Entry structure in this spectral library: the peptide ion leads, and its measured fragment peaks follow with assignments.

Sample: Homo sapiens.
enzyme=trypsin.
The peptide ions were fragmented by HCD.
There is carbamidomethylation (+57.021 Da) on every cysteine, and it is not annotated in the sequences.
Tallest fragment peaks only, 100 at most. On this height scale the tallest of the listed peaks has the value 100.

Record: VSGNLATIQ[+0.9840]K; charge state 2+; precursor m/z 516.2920
111.092 8, 114.091 8
120.081 3, 127.050 2 = int. SG-H2O
129.102 25 = y1-H2O, 130.086 12 = y1-NH3
131.081 2, 136.076 2
141.102 10, 145.061 6 = int. SG
145.097 11 = int. AT-CO, 147.113 23 = y1
159.077 2, 159.113 70 = a2
169.097 11 = b2-H2O, 169.133 2
172.072 7 = int. GN, 173.092 8 = int. AT
173.129 29, 175.119 12
183.113 2, 187.108 46 = b2
187.144 6 = int. TI-CO, 197.128 2 = int. TI-H2O
199.108 2, 200.139 7 = int. NL-CO
201.124 8, 215.139 6 = int. TI
226.119 14 = b3-H2O, 228.134 5 = int. NL
229.119 2, 239.091 8
240.134 13, 241.093 2 = int. SGN-H2O
258.145 29 = y2-H2O, 259.104 17 = int. SGN
268.166 12, 276.155 22 = y2
285.155 5 = int. GNL, 295.140 3
301.142 8, 311.171 5
313.151 10, 327.167 2
339.166 3, 341.145 7 = b4-NH3
344.187 5, 354.176 2
358.172 5 = b4, 372.187 11 = int. SGNL
389.240 20 = y3, 405.210 3
408.187 2, 415.224 5
422.203 7, 426.243 9
439.229 4, 440.222 3
443.224 3, 454.228 7 = b5-NH3
455.225 2, 457.241 3
466.959 2, 470.309 26
490.287 50 = y4, 491.226 3
508.245 2, 509.235 5
518.294 7, 526.263 5
527.249 3, 535.288 8
543.317 9 = y5-H2O, 552.313 7
553.308 3, 561.325 72 = y5
570.323 3, 608.301 2
615.310 3, 621.337 2
622.317 10, 627.387 2
632.338 11, 639.345 6
674.409 32 = y6, 745.423 5
751.365 2, 771.424 5 = y7-NH3
788.452 11 = y7, 806.379 2
810.445 2, 828.445 7 = y8-NH3
829.410 10, 842.439 2
845.474 85 = y8, 859.463 11
914.497 13 = y9-H2O, 915.484 14 = y9-NH3
932.506 100 = y9, 942.486 6
How sure: 0.99

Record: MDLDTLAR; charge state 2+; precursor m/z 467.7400
110.071 2, 112.087 1 = imm R-NH3
120.081 5, 125.071 1
126.055 4, 127.086 2
129.102 4, 130.068 1
130.086 2, 134.993 2
136.076 7, 143.081 1
147.113 3, 156.048 1
157.097 6, 157.108 1 = y1-H2O
158.092 5 = y1-NH3, 173.129 2
174.058 17, 175.089 1
175.105 1, 175.119 23 = y1
183.113 1, 183.149 4
185.092 6, 185.128 1 = int. LA
185.165 1, 187.108 17
187.144 2 = int. TL-CO, 197.128 1 = int. TL-H2O
201.069 25, 201.123 9 = int. DL-CO
202.054 5, 211.144 2
215.103 1, 215.139 3 = int. TL
217.081 1 = int. DT, 219.080 24 = a2
229.118 5 = int. DL, 229.130 4 = y2-NH3
235.108 1, 246.156 7 = y2
247.075 49 = b2, 261.157 1
277.155 2, 280.166 1
284.161 3, 298.176 3
300.995 2, 312.155 5 = int. LDT-H2O
314.154 2, 330.166 5 = int. LDT
332.969 1, 342.213 3 = y3-NH3
344.144 1 = int. DLD, 348.962 2
350.980 2, 359.240 12 = y3
360.159 3 = b3, 361.220 4
364.940 17, 375.233 1
384.997 3, 401.203 1 = int. DTLA
416.262 3, 422.927 18
424.256 3, 427.183 3
442.279 1 = y4-H2O, 443.258 1 = y4-NH3
445.193 1 = int. DLDT, 448.940 1
454.983 1, 459.227 1 = parent-NH3^2
460.288 72 = y4, 474.303 12
475.184 2 = b4, 519.315 3
540.270 1, 549.304 1
557.307 6 = y5-H2O, 558.294 4 = y5-NH3
569.324 4, 575.315 72 = y5
579.808 2, 587.312 1
637.366 27, 670.391 4 = y6-H2O
673.386 1, 688.399 99 = y6
719.431 12, 750.450 15
785.413 9 = y7-H2O, 803.426 100 = y7
813.412 4
How sure: 0.90

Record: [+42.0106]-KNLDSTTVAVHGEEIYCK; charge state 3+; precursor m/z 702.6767
110.071 45 = imm H, 125.107 13
126.091 49, 129.102 33 = y1-H2O
130.086 10 = y1-NH3, 133.042 18 = imm C(cam)
136.075 30 = imm Y, 143.117 14 = a1
147.112 29 = y1, 171.112 35 = b1
175.118 5, 200.139 7 = int. NL-CO
204.132 5, 224.103 4
228.134 5 = int. NL, 250.120 6
268.129 7 = b2-NH3, 285.156 14 = b2
289.132 7 = y2-H2O, 307.142 60 = y2
324.103 4, 359.747 4
380.225 4 = b3-H2O, 392.694 8 = b7-H2O^2
398.240 6 = b3, 420.188 4
433.713 5, 442.228 11 = b8-H2O^2
442.723 7 = b8-NH3^2, 451.229 7 = b8^2
470.205 26 = y3, 486.749 6 = b9^2
513.267 12 = b4, 518.229 77 = y8^2
567.764 21 = y9^2, 575.277 5
583.288 12 = y4, 603.286 11 = y10^2
604.813 12 = b11^2, 652.813 5 = y11^2
653.310 5 = y11^2 isotope, 672.336 5
682.323 10, 683.330 16 = b6-H2O
688.336 6, 691.004 7
691.333 13, 691.658 10
696.671 22 = parent-H2O^3, 697.000 100 = parent-NH3^3
697.987 5, 712.328 12 = y5
729.309 8, 753.862 19 = y13^2
762.366 48 = b14^2, 784.379 16 = b7-H2O
785.363 9 = b7-NH3, 797.383 24 = y14^2
802.393 18 = b7, 804.914 7
805.399 8, 810.397 12 = b15-NH3^2
818.909 37 = b15^2, 839.363 5
841.371 11 = y6, 854.892 34 = y15^2
884.442 7 = b8-NH3, 886.432 9
891.935 9 = b16-NH3^2, 898.393 82 = y7
900.428 14, 901.455 16 = b8
911.432 33 = y16^2, 916.930 5
922.402 4, 954.499 7
955.475 12 = b9-NH3, 956.459 4
959.965 5, 966.908 5
968.454 28 = y17^2, 972.496 23 = b9
973.943 10, 974.924 6
980.443 7 = b17^2, 980.956 9
1010.367 4, 1035.448 79 = y8
1053.552 4 = b10-H2O, 1054.537 8 = b10-NH3
1071.570 22 = b10, 1134.519 21 = y9
1175.050 5, 1205.559 25 = y10
1239.577 5, 1257.692 4
1304.586 5, 1353.656 4
1402.628 4, 1405.683 5 = y12
How sure: 0.99